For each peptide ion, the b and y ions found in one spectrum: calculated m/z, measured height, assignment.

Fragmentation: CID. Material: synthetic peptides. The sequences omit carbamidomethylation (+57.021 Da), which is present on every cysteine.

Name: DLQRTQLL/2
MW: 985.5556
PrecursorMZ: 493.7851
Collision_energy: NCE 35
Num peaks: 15
229.118 7 b2
245.186 18 y2
357.177 4 b3
371.696 5 b6(2+)
373.245 4 y3
379.730 8 y6(2+)
428.238 100 b7(2+)
436.272 4 y7(2+)
474.292 5 y4
513.278 7 b4
614.326 5 b5
630.393 13 y5
742.384 33 b6
758.452 16 y6
855.468 22 b7

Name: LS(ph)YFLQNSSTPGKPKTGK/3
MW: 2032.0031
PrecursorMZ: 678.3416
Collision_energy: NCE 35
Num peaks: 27
281.090 5 b2
305.182 3 y3
329.716 2 y6(2+)
406.753 32 y8(2+)
444.153 2 b3
457.277 12 y9(2+)
500.793 7 y10(2+)
530.330 22 y5
544.309 18 y11(2+)
591.221 5 b4
601.330 66 y12(2+)
658.425 2 y6
665.360 51 y13(2+)
704.305 4 b5
715.446 3 y7
721.902 100 y14(2+)
795.436 58 y15(2+)
812.499 20 y8
832.364 3 b6
864.921 1 b15(2+)
876.968 76 y16(2+)
913.547 4 y9
943.956 2 b17(2+)
960.467 20 y17(2+)
1000.579 2 y10
1087.611 1 y11
1221.519 1 b10

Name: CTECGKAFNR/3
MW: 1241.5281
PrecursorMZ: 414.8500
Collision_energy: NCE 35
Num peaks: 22
175.119 17 y1
218.619 9 y3(2+)
254.137 11 y4(2+)
262.086 21 b2
289.162 20 y2
318.185 14 y5(2+)
346.696 52 y6(2+)
368.641 5 b6(2+)
391.128 18 b3
426.711 79 y7(2+)
436.230 38 y3
477.694 5 b8(2+)
491.232 98 y8(2+)
507.267 44 y4
534.716 15 b9(2+)
541.756 100 y9(2+)
551.159 14 b4
608.180 6 b5
635.362 1 y5
692.384 2 y6
736.275 6 b6
807.312 2 b7

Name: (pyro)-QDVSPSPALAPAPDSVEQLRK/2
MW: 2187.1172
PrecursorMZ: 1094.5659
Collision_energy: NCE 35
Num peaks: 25
413.167 2 b4
416.298 2 y3
544.357 4 y4
597.251 7 b6
620.338 3 y11(2+)
655.857 3 y12(2+)
673.399 4 y5
747.917 5 y14(2+)
765.341 12 b8
796.444 23 y15(2+)
859.500 26 y7
878.425 8 b9
888.486 20 y17(2+)
932.002 8 y18(2+)
949.463 6 b10
974.527 1 y8
981.536 33 y19(2+)
1071.579 24 y9
1117.552 1 b12
1142.616 4 y10
1239.669 100 y11
1310.706 42 y12
1423.790 9 y13
1494.828 1 y14
1591.880 8 y15

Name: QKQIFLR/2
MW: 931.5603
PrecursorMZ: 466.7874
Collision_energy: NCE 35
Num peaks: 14
175.119 13 y1
257.161 5 b2
288.203 20 y2
323.190 1 b5(2+)
338.711 5 y5(2+)
385.219 9 b3
402.758 8 y6(2+)
435.271 70 y3
498.303 2 b4
548.355 39 y4
645.372 1 b5
676.414 100 y5
758.456 5 b6
804.509 2 y6